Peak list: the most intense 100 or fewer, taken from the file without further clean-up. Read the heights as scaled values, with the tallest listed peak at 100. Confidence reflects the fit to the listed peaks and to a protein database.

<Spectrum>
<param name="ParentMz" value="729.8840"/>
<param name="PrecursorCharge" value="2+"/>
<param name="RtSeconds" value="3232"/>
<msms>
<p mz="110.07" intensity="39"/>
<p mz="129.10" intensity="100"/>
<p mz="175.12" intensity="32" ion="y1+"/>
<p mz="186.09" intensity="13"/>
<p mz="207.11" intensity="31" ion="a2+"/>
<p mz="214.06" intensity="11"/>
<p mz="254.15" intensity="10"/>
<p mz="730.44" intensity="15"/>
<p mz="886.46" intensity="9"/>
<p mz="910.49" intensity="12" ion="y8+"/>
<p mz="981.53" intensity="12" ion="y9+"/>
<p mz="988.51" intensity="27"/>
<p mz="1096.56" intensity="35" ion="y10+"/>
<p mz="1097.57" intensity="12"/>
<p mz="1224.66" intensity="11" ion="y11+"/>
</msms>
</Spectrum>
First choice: SFKDASTVLYATR [0.90]
PTMs: none; Chemical formula: C65H103N17O21; Theoretical neutral mass: 1457.7514 Da; Matched intensity: 36%; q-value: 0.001; Precursor neutral mass: 1457.753 Da

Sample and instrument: Source organism: Microbacterium sp. LEw-1055. The sample: strain: Viu22. Digestion of the proteins employed trypsin. Instrument used: Q Exactive HF.